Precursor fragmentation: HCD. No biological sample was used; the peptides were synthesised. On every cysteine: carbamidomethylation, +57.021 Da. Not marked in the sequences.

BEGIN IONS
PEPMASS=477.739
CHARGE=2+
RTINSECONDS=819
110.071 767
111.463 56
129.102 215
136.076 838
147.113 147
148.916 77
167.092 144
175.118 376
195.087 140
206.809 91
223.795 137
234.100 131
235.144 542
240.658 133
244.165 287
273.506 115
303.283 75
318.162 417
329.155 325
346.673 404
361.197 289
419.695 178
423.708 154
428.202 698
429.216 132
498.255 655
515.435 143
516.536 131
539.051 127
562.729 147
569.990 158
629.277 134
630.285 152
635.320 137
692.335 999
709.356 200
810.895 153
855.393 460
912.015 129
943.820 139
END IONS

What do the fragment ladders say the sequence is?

The precursor appears at m/z 477.739 with charge 2+; its neutral mass is 953.463 Da.

In the y series, reading runs from the C-terminus and begins at water plus a proton (19.018):
y1 175.118: +156.100 = R
y2 361.197: +186.079 = W
y3 498.255: +137.058 = H
y4 635.320: +137.065 = H
y5 692.335: +57.015 = G
y6 855.393: +163.058 = Y
Last y ion to whole peptide (MH+): 99.08 = V

We match the spectrum to VYGHHWR, calculated mass 953.462 Da.

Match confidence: almost certain
Interpreted peaks: Imm-H = 110.07 | Imm-Y = 136.08 | internal-GH-CO = 167.09 | y1 = 175.12 | internal-GH = 195.09 | a2 = 235.14 | y4^2 = 318.16 | y5^2 = 346.67 | y2 = 361.20 | y6^2 = 428.20 | y3 = 498.26 | y4 = 635.32 | y5 = 692.34 | y6 = 855.39